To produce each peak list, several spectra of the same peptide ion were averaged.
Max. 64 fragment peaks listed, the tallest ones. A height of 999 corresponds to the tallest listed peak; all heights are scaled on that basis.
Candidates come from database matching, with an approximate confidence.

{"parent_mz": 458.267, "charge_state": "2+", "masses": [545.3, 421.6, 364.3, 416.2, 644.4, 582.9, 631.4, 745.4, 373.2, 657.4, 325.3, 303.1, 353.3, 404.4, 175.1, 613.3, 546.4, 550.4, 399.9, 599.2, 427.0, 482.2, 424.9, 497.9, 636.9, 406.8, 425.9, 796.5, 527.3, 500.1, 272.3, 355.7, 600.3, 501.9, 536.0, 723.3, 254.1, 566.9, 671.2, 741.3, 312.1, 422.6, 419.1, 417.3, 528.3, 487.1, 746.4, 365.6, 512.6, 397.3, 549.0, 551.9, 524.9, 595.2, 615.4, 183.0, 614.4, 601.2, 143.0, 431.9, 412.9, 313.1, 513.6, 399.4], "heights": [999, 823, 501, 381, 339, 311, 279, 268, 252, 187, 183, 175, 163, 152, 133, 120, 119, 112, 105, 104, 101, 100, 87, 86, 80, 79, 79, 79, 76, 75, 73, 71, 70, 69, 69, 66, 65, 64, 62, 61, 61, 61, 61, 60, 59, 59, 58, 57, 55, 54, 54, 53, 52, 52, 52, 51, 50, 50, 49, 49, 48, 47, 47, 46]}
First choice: GLTVELQR (confidence 0.99)
Modifications: none
Formula: C39H70N12O13
Source protein: Peptidase M20 domain-containing protein C757.05c (SPCC757.05c, O74916)
Location: 93-100
Organism: Schizosaccharomyces pombe
Order not shown by the fragments: G1-L2
Identified fragments: {"y4": 545.3, "y6-H2O 2+": 364.3, "y3": 416.2, "y5": 644.4, "y6": 745.4, "y6 2+": 373.2, "y2": 303.1, "b4-H2O": 353.3, "y1": 175.1, "b6": 613.3, "y4 13C": 546.4, "b5-H2O": 482.2, "y4-H2O": 527.3, "b7-H2O": 723.3, "b3-H2O": 254.1, "b7": 741.3, "y3 13C": 417.3, "y6 13C": 746.4, "b6 13C": 614.4}

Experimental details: Biological source: Schizosaccharomyces pombe. Which fragmentation method? CID. Low-resolution MS/MS; allow 0.5 m/z on fragment masses.